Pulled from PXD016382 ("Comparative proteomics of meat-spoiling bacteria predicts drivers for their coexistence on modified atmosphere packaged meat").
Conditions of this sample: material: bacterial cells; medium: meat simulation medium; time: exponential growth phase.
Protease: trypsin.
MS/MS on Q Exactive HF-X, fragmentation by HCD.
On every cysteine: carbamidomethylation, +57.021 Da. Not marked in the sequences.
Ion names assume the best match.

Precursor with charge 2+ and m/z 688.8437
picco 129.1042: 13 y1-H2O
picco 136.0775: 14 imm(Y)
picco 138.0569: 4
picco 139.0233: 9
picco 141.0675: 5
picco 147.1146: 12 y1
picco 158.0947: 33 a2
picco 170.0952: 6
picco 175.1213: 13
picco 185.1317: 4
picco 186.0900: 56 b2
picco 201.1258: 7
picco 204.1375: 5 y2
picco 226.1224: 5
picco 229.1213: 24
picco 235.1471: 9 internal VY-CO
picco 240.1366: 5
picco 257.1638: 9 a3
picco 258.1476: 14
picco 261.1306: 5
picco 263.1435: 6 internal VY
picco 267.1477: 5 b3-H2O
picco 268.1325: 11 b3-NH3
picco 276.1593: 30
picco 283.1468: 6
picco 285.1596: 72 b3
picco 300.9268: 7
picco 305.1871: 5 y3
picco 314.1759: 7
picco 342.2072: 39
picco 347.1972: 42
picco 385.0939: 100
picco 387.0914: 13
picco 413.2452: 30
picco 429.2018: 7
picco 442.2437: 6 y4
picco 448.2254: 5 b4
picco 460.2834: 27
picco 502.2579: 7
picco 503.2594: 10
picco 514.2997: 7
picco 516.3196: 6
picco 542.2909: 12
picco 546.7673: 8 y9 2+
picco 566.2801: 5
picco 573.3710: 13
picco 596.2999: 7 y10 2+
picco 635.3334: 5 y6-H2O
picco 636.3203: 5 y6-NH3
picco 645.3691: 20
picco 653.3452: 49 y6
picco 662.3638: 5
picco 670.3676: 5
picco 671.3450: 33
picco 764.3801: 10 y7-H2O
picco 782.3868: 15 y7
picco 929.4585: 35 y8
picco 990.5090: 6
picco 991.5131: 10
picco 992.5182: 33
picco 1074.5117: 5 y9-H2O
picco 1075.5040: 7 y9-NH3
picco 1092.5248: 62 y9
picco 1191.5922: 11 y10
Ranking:
1. NAVYFEPNHTGK: 0.99
Formula: C62H89N17O19
Calculated mass: 1375.6521 Da
Error: +15.1 ppm
Backbone bonds with an ion: 9 of 11
Observed mass: 1375.673 Da